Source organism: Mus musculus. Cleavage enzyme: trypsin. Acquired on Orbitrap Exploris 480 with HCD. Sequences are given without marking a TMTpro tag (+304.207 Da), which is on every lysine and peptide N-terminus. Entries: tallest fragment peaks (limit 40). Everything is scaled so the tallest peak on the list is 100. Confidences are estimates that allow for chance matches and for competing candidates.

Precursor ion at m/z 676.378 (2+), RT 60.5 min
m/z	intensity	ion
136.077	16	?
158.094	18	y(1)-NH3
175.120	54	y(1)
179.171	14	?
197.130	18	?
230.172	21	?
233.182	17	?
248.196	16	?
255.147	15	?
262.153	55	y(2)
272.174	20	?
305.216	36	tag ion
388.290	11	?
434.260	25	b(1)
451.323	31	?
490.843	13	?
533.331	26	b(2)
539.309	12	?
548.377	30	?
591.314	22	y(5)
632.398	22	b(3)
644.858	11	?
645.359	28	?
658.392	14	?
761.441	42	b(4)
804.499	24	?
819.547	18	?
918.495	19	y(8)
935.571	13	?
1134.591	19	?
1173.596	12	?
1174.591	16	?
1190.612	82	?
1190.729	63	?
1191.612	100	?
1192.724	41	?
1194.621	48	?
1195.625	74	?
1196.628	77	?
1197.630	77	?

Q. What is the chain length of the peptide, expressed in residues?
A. Its length is 9 residues.

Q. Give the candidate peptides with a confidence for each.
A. EVVEVTESR 0.99

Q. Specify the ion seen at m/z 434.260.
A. It is b(1) at m/z 434.260: the first residue (E), charge 1+.

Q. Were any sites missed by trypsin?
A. Zero missed sites.

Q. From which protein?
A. Ubiquitin carboxyl-terminal hydrolase BAP1 (Bap1, Q99PU7), residues 601 to 609.